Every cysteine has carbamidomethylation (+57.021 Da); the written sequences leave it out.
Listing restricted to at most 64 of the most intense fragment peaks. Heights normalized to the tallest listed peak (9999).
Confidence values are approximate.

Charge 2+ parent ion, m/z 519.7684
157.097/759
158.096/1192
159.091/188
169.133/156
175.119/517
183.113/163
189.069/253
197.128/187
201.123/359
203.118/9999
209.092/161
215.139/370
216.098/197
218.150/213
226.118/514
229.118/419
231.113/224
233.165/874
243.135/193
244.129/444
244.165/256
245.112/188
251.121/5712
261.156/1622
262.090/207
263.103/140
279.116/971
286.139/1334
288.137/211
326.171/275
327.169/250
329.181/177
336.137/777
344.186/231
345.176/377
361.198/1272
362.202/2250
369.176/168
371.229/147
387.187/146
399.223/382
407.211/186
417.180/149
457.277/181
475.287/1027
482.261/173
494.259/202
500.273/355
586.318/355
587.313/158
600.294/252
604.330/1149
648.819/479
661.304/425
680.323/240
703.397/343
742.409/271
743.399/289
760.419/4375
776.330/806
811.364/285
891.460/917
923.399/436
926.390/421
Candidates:
  FMGVELTNK (prob. 0.99)
Theoretical neutral mass: 1037.5216 Da
Precursor error: +0.7 ppm
Share of listed intensity explained: 54%
Backbone bonds with an ion: 7 of 8
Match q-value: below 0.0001
Protein: D-3-phosphoglycerate dehydrogenase (serA, Q5LN57)
Taxon: Ruegeria pomeroyi
Measured neutral mass: 1037.522 Da
Residues whose order the peaks leave open: N8-K9
Matched peaks: 157.097: int GV | 189.069: int MG | 197.128: int LT-H2O | 201.123: int VE-CO | 215.139: int LT | 216.098: int TN | 229.118: int VE | 243.135: int EL | 244.129: y2-NH3 | 251.121: a2 | 261.156: y2 | 279.116: b2 | 286.139: int GVE | 288.137: int MGV | 329.181: int LTN | 336.137: b3 | 345.176: y3-NH3 | 362.202: y3 | 399.223: int GVEL | 417.180: int MGVE | 457.277: y4-H2O | 475.287: y4 | 586.318: y5-H2O | 604.330: y5 | 703.397: y6 | 742.409: y7-H2O | 743.399: y7-NH3 | 760.419: y7 | 891.460: y8

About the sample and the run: Species listed for the study: Alteromonas macleodii and Ruegeria pomeroyi DSS-3. The protease used was trypsin. Source instrument: Orbitrap Fusion.